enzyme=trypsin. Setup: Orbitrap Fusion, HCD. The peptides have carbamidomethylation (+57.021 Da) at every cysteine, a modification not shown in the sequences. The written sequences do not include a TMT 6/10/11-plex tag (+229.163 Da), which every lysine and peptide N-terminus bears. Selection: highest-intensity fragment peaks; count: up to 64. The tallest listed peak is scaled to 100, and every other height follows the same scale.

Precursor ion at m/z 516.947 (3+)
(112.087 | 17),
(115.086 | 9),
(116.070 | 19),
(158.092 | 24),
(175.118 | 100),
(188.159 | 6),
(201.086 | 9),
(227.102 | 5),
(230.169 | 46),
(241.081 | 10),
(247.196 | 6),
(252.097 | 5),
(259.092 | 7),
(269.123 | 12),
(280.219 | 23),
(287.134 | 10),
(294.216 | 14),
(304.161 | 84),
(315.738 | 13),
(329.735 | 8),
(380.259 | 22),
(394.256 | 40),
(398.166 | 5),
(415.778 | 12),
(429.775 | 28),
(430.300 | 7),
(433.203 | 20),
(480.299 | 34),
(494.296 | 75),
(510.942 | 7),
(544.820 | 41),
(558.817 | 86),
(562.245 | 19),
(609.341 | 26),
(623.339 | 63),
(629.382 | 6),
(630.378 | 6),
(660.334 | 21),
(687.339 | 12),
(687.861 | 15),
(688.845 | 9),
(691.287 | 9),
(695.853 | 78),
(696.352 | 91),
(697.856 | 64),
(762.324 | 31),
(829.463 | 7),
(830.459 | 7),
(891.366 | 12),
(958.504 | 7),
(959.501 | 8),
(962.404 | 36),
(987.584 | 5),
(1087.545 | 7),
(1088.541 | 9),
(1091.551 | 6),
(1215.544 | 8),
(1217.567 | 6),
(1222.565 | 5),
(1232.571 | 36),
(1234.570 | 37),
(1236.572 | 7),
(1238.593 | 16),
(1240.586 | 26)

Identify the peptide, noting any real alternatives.
KAEAEEEER
Probability correct: 0.99

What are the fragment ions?
175.12 y1; 558.82 b6²⁺; 304.16 y2; 494.30 b5²⁺; 623.34 b7²⁺; 230.17 intact tag; 394.26 b3²⁺; 962.40 y8; 762.32 y6; 429.78 b4²⁺; 158.09 y1-NH3; 433.20 y3; 562.25 y4; 112.09 immonium R-NH3; 687.86 b8²⁺; 294.22 b1²⁺; 891.37 y7; 287.13 y2-NH3; 241.08 EE-H2O internal; 201.09 AE internal; 691.29 y5; 329.74 b2²⁺; 259.09 EE internal; 510.94 precursor-H2O³⁺; 987.58 b5

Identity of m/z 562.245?
Peak at m/z 562.245, assigned y4: the last 4 residues (EEER), charge 1+.